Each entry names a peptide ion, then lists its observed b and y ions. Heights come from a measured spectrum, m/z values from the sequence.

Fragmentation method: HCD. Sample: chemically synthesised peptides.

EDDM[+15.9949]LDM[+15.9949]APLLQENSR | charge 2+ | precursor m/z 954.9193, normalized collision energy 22
(262.151, 6%) [y2] (376.194, 11%) [y3] (505.237, 29%) [y4]
(507.139, 9%) [b4] (620.223, 5%) [b5] (633.295, 45%) [y5]
(735.250, 5%) [b6] (746.379, 25%) [y6] (882.286, 11%) [b7]
(953.323, 33%) [b8] (956.516, 100%) [y8] (1027.553, 30%) [y9]
(1174.589, 11%) [y10] (1276.544, 13%) [b11] (1289.615, 18%) [y11]

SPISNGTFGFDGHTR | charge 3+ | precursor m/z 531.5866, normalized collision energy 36
(175.119, 21%) [y1] (185.092, 43%) [b2] (207.116, 10%) [y3^2]
(235.627, 9%) [y4^2] (276.167, 22%) [y2] (293.141, 7%) [y5^2]
(298.176, 14%) [b3] (366.675, 7%) [y6^2] (385.208, 4%) [b4]
(395.186, 13%) [y7^2] (413.226, 9%) [y3] (468.720, 13%) [y8^2]
(470.247, 100%) [y4] (499.251, 2%) [b5] (547.754, 5%) [y10^2]
(556.273, 4%) [b6] (585.274, 63%) [y5] (648.292, 3%) [y12^2]
(657.320, 6%) [b7] (732.342, 26%) [y6] (789.364, 95%) [y7]
(936.432, 56%) [y8] (1037.480, 8%) [y9] (1094.501, 15%) [y10]
(1208.544, 3%) [y11] (1295.576, 3%) [y12]

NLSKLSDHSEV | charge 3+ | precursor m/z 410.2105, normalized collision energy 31
(118.086, 100%) [y1] (228.134, 32%) [b2] (457.733, 22%) [y8^2]
(471.220, 29%) [y4] (501.249, 62%) [y9^2] (557.791, 16%) [y10^2]
(586.247, 23%) [y5] (673.279, 56%) [y6] (786.363, 92%) [y7]

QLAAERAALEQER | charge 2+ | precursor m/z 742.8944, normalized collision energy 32
(175.119, 100%) [y1] (242.150, 20%) [b2] (313.187, 11%) [b3]
(432.220, 32%) [y3] (486.765, 33%) [y8^2] (551.286, 5%) [y9^2]
(561.263, 12%) [y4] (622.323, 5%) [y11^2] (669.368, 7%) [b6]
(674.347, 7%) [y5] (745.384, 16%) [y6] (811.442, 6%) [b8]
(816.421, 31%) [y7] (924.526, 5%) [b9] (1053.569, 22%) [b10]
(1310.670, 18%) [b12]

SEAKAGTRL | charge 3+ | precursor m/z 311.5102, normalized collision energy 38
(132.102, 1%) [y1] (217.082, 5%) [b2] (288.203, 6%) [y2]
(389.251, 5%) [y3] (446.272, 40%) [y4] (517.309, 100%) [y5]
(645.404, 10%) [y6]